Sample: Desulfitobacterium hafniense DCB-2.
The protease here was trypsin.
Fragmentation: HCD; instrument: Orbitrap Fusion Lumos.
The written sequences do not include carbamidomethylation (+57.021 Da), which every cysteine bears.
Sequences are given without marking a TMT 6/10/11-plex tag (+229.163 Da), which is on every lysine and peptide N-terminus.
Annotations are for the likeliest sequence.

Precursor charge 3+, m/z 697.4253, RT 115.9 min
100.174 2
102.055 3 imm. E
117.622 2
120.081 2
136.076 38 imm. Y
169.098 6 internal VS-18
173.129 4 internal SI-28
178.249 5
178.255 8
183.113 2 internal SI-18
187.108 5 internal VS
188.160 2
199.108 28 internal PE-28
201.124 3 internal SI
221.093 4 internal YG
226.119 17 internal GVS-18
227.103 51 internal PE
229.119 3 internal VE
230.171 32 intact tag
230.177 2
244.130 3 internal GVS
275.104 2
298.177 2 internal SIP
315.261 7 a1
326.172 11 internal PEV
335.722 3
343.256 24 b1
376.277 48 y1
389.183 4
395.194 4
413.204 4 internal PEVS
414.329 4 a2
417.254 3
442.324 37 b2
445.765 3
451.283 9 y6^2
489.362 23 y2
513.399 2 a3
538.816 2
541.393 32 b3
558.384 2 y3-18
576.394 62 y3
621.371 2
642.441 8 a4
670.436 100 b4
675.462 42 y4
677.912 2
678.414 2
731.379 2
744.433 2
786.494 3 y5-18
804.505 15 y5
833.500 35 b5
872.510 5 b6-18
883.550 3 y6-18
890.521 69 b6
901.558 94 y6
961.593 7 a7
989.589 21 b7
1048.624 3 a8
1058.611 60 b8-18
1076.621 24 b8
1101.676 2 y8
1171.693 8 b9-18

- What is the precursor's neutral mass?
  It is 2089.254 Da, since (m/z − 1.00728) × 3 gives that value.

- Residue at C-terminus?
  The residue is lysine (K).

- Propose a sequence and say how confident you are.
  LVVEYGVSIPEVSLK
Certainty: almost certain, 99%
Runners-up: nothing close